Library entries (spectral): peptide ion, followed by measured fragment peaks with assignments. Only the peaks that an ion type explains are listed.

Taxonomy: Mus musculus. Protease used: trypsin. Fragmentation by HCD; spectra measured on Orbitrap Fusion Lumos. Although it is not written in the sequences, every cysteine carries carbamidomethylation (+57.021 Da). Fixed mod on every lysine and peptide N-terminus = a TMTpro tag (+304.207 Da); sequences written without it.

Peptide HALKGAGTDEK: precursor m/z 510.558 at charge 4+
102.055 | 7 = imm(E); 110.071 | 8 = imm(H); 217.082 | 13 = TD internal; 221.641 | 100 = b(1)++
257.159 | 68 = b(2)++; 305.215 | 43 = whole tag; 313.702 | 17 = b(3)++; 353.571 | 46 = b(4)+++
372.578 | 69 = b(5)+++; 396.258 | 20 = b(6)+++; 414.279 | 16 = a(1); 415.263 | 16 = b(7)+++
442.274 | 72 = b(1); 451.321 | 90 = y(1); 487.289 | 17 = b(9)+++; 490.331 | 8 = KG internal
513.311 | 72 = b(2); 529.854 | 24 = b(4)++; 558.365 | 14 = b(5)++; 562.353 | 21 = y(2)-H2O
580.363 | 51 = y(2); 593.882 | 15 = b(6)++; 622.397 | 15 = b(7)++; 626.395 | 11 = b(3)
695.391 | 48 = y(3); 707.416 | 14 = y(8)++; 730.428 | 9 = b(9)++; 796.441 | 10 = y(4)
835.449 | 8 = y(5)-H2O; 853.458 | 26 = y(5); 963.510 | 8 = y(7)-H2O; 981.517 | 12 = y(7)
Estimated confidence: 99%

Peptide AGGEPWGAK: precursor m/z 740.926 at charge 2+
305.214 | 27 = whole tag; 348.258 | 8 = a(1); 376.251 | 26 = b(1); 433.274 | 9 = b(2)
451.320 | 44 = y(1); 490.295 | 16 = b(3); 522.359 | 12 = y(2); 579.379 | 43 = y(3)
591.344 | 23 = a(4); 619.337 | 86 = b(4); 716.390 | 9 = b(5); 765.459 | 15 = y(4)
862.512 | 100 = y(5); 874.476 | 12 = a(6); 902.472 | 20 = b(6); 959.491 | 16 = b(7)
1002.539 | 8 = a(8); 1030.526 | 18 = b(8); 1048.571 | 10 = y(7); 1105.600 | 23 = y(8)
Estimated confidence: 99%

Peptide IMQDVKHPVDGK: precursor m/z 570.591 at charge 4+
110.071 | 49 = imm(H); 169.134 | 37 = PV-CO internal; 197.129 | 14 = PV internal; 235.119 | 7 = HP internal
305.215 | 20 = whole tag; 312.156 | 5 = PVD internal; 390.303 | 6 = a(1); 410.249 | 30 = y(5)++
418.299 | 26 = b(1); 451.321 | 13 = y(1); 469.772 | 10 = y(6)-H2O++; 478.778 | 5 = y(6)++
487.624 | 18 = b(7)+++; 496.646 | 6 = y(8)+++; 508.342 | 54 = y(2); 549.339 | 14 = b(2)
591.341 | 8 = b(10)+++; 623.369 | 91 = y(3); 662.403 | 100 = b(6)++; 677.398 | 6 = b(3)
722.439 | 32 = y(4); 730.932 | 39 = b(7)++; 792.426 | 43 = b(4); 819.491 | 74 = y(5)
891.497 | 12 = b(5); 956.550 | 8 = y(6)
Estimated confidence: 99%

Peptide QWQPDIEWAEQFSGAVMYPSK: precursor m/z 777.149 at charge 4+
120.081 | 4 = imm(F); 136.076 | 23 = imm(Y); 159.091 | 41 = imm(W); 213.087 | 8 = PD internal
318.207 | 19 = y(3)++; 433.273 | 29 = b(1); 451.321 | 20 = y(1); 455.215 | 10 = PDIE internal
538.353 | 28 = y(2); 619.354 | 10 = b(2); 635.404 | 100 = y(3); 747.411 | 65 = b(3)
798.470 | 17 = y(4); 929.512 | 11 = y(5); 959.494 | 10 = b(5); 1072.575 | 8 = b(6)
1201.614 | 27 = b(7)
Estimated confidence: 99%

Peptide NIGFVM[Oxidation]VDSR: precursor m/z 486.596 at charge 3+
120.081 | 80 = imm(F); 158.093 | 3 = y(1)-NH3; 175.119 | 12 = y(1); 177.102 | 6 = GF-CO internal
205.098 | 3 = GF internal; 219.117 | 3 = VM[Oxidation]-CO internal; 245.124 | 8 = y(2)-NH3; 247.110 | 3 = VM[Oxidation] internal
262.151 | 100 = y(2); 280.146 | 10 = y(5)-CH4SO++; 304.166 | 2 = GFV internal; 305.215 | 11 = whole tag
312.144 | 2 = y(5)++; 360.152 | 6 = y(3)-NH3; 377.178 | 11 = y(3); 391.264 | 6 = a(1)
419.258 | 91 = b(1); 459.222 | 2 = y(4)-NH3; 476.247 | 19 = y(4); 504.347 | 9 = a(2)
532.342 | 14 = b(2); 559.284 | 41 = y(5)-CH4SO; 589.364 | 98 = b(3); 623.283 | 31 = y(5)
658.354 | 23 = y(6)-CH4SO; 708.437 | 22 = a(4); 722.352 | 11 = y(6); 736.433 | 44 = b(4)
805.421 | 8 = y(7)-CH4SO; 835.502 | 6 = b(5); 862.446 | 6 = y(8)-CH4SO
Estimated confidence: 99%